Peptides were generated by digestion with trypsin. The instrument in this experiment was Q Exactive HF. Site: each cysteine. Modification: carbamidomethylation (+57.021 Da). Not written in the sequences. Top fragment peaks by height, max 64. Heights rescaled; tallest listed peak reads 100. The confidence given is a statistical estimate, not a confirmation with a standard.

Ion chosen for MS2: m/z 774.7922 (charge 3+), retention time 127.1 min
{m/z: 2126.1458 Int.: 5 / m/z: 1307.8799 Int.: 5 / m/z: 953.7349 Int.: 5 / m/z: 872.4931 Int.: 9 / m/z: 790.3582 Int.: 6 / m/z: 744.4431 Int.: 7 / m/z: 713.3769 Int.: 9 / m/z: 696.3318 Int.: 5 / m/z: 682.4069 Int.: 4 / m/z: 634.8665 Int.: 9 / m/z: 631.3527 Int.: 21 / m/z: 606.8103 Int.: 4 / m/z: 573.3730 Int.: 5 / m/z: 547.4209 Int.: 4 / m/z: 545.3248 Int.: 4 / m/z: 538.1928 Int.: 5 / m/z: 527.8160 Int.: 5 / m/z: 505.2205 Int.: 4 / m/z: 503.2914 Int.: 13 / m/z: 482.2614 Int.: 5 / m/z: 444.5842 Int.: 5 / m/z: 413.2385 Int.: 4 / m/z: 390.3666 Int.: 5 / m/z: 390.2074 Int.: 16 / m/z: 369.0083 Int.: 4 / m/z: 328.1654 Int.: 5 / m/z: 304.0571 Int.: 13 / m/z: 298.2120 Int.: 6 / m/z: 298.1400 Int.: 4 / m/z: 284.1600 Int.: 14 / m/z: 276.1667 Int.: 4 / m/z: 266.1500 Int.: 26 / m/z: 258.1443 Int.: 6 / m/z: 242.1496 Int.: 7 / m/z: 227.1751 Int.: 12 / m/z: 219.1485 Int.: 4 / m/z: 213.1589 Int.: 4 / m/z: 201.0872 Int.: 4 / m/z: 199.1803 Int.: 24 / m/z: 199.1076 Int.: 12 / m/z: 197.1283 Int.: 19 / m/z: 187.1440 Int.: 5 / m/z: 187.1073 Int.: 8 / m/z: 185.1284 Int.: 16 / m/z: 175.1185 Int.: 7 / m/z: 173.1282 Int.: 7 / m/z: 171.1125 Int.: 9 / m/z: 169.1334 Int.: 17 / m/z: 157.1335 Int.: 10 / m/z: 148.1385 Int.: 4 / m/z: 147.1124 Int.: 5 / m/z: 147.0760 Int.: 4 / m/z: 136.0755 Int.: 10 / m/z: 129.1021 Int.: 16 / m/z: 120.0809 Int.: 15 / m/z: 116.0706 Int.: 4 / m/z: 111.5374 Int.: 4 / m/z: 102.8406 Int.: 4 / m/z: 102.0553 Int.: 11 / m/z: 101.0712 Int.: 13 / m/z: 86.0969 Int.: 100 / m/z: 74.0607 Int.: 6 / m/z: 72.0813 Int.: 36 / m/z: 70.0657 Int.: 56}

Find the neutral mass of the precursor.
2321.355 Da. Working: subtract the proton mass 1.00728 from the m/z, then multiply by 3.

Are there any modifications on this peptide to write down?
None.

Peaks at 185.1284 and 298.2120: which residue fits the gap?
For a gap of 113.0836, the match is leucine or isoleucine (L/I), with residue mass 113.0841.

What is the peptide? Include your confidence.
  LAIKFPALAEPVSLGALQLNTR - 99%

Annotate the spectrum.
{"imm. L/I": 86.0969, "imm. P": 70.0657, "imm. V": 72.0813, "PVS-H2O internal": 266.1500, "y5": 631.3527, "PV internal": 197.1283, "PV-CO internal": 169.1334, "b2": 185.1284, "y3": 390.2074, "imm. F": 120.0809, "PVS internal": 284.1600, "imm. Q": 101.0712, "y4": 503.2914, "imm. E": 102.0553, "a2": 157.1335, "y8": 872.4931, "LG internal": 171.1125, "y12^2": 634.8665, "VS internal": 187.1073, "LQ internal": 242.1496, "y6": 744.4431, "y1": 175.1185, "imm. T": 74.0607, "SLG internal": 258.1443, "b3": 298.2120, "b5": 573.3730, "b10^2": 527.8160, "PALAE internal": 482.2614, "AE internal": 201.0872, "AEP internal": 298.1400, "y2": 276.1667}

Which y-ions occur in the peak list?
y1, y2, y3, y4, y5, y6, y8 and y12.

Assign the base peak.
The m/z 86.0969 peak is imm. L/I, meaning the immonium ion of leucine or isoleucine.

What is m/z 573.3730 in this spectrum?
m/z 573.3730 is identified as b5, representing the first 5 residues (LAIKF), charge 1+.